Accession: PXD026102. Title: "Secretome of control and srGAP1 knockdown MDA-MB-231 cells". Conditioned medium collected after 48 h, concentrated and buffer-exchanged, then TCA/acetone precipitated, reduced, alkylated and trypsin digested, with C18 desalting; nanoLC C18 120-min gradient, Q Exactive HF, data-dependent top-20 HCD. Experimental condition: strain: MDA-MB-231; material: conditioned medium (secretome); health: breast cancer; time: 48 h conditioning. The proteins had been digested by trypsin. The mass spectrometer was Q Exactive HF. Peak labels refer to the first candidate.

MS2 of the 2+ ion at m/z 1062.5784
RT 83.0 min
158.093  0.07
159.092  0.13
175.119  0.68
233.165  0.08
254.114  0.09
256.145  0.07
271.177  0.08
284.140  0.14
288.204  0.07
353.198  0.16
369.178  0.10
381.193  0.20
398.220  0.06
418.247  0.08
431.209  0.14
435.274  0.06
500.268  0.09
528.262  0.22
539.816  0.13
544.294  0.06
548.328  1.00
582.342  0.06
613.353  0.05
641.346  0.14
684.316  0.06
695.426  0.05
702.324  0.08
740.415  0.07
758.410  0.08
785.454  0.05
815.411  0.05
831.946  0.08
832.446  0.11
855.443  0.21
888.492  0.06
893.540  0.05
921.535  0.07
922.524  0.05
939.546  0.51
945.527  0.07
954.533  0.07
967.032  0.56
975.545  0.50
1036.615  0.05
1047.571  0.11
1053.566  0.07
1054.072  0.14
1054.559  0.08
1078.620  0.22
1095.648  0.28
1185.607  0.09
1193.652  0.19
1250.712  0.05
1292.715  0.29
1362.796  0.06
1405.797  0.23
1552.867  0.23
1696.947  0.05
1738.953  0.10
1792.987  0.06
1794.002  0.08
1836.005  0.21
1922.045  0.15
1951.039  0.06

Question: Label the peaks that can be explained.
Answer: y1+ 175.119, y2+ 288.204, y3+ 435.274, y4+ 582.342, y5+ 695.426, y7+ 939.546, y8+ 1095.648, y8++ 548.328, y12++ 785.454, y15++ 975.545, b4+ 369.178, b6+ 702.324, b7+ 815.411, b10+ 1185.607, y1-NH3+ 158.093, y2-NH3+ 271.177, y3-NH3+ 418.247, y7-NH3+ 922.524, y8-NH3+ 1078.620, y8-NH3++ 539.816, y9-NH3+ 1193.652, y10-NH3+ 1292.715, y11-NH3+ 1405.797, y12-NH3+ 1552.867, y13-NH3+ 1738.953, y14-NH3+ 1836.005, y15-NH3++ 967.032, b3-H2O+ 254.114, b6-H2O+ 684.316, parent-H2O++ 1053.566, parent-NH3++ 1054.072, internal PW-CO 256.145, internal PW 284.140, internal PPW 381.193, internal PWF 431.209, internal PPWF 528.262, internal PWFI 544.294, internal PPWFI 641.346, internal PPWFIV 740.415, W immonium 159.092

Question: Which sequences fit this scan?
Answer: SSPPWFIVDRPFLFFIR (secure)

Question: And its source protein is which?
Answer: Glia-derived nexin (SERPINE2, P07093), residues 366 to 382.

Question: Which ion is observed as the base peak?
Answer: m/z 548.328, ion y8++, the last 8 residues (RPFLFFIR), charge 2+.

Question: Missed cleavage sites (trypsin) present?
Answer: No site was missed.